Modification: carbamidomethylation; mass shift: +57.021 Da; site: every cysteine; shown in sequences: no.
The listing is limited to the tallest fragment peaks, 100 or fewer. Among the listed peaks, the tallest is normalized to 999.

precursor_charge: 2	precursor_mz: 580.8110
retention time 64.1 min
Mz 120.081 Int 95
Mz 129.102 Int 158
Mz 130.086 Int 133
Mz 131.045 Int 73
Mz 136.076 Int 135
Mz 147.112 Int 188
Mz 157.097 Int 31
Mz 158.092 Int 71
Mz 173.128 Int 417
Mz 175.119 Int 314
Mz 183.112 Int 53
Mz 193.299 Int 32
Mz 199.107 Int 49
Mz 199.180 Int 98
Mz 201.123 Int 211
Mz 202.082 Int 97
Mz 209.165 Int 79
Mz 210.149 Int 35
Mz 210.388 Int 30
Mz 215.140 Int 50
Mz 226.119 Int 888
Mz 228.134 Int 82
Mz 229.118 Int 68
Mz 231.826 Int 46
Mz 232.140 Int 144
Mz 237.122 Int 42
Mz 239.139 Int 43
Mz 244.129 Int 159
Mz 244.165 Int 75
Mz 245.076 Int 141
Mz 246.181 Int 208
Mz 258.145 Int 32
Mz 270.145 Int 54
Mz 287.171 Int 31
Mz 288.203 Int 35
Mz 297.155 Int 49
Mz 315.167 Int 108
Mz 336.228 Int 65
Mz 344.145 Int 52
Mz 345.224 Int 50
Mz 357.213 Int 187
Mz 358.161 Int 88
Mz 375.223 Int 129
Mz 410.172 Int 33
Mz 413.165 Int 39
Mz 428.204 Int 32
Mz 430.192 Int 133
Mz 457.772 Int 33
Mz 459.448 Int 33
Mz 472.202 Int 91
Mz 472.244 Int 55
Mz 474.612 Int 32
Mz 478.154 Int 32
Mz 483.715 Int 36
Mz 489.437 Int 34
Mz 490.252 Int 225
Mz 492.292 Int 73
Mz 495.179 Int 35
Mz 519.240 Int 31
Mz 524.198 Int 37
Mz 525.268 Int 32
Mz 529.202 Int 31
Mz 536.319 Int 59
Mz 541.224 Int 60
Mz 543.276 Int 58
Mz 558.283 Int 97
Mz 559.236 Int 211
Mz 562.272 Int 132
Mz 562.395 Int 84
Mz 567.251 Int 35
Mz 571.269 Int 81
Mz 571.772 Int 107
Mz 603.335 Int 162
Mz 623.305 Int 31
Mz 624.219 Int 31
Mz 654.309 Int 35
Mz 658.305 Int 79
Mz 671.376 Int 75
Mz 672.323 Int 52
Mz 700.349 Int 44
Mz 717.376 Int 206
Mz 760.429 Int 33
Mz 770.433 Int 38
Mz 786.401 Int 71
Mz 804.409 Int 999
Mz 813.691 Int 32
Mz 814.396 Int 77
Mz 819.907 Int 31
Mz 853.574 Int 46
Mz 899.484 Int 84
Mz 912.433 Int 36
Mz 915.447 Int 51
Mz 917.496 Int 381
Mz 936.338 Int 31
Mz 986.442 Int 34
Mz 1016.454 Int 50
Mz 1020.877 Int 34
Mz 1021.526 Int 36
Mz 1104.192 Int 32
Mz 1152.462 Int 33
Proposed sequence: [Carbamyl]-SLLSNLDEVK (99%)
Formula: C49H85N13O19
Cleavages seen: 9 of 9
Protein: Programmed cell death 6-interacting protein (PDCD6IP, Q8WUM4)
Position in protein: 554-563
Organism: Homo sapiens
Order taken from the database: none
Labelled peaks:
* 147.112 = y1 +K
* 246.181 = y2 +V
* 375.223 = y3 +E
* 490.252 = y4 +D
* 603.335 = y5 +L
* 717.376 = y6 +N
* 804.409 = y7 +S
* 917.496 = y8 +L
* 131.045 = b1 +[Carbamyl]-S
* 244.129 = b2 +L
* 357.213 = b3 +L
* 558.283 = b5 +SN
* 671.376 = b6 +L
* 786.401 = b7 +D
* 915.447 = b8 +E
* 129.102 = y1-H2O
* 130.086 = y1-NH3
* 472.244 = y4-H2O
* 700.349 = y6-NH3
* 899.484 = y8-H2O
* 226.119 = b2-H2O
* 173.128 = internal-LS-CO
* 183.112 = internal-LS-H2O
* 201.123 = internal-LS
* 202.082 = internal-SN
* 228.134 = internal-NL
* 229.118 = internal-LD
* 245.076 = internal-DE
* 297.155 = internal-LSN-H2O
* 315.167 = internal-LSN
* 344.145 = internal-DEV
* 358.161 = internal-LDE
* 430.192 = internal-SNLD
* 472.202 = internal-NLDE

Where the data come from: Source organism: Homo sapiens. Sample conditions: clinical group: histologically normal; time: adult; material: CD4+ T cells; extract: basic reversed-phase peptide fractionation; method: basic reversed-phase fractionation, LTQ Orbitrap Elite; fraction: 05. The peptides come from proteins digested with trypsin. Fragmentation: HCD.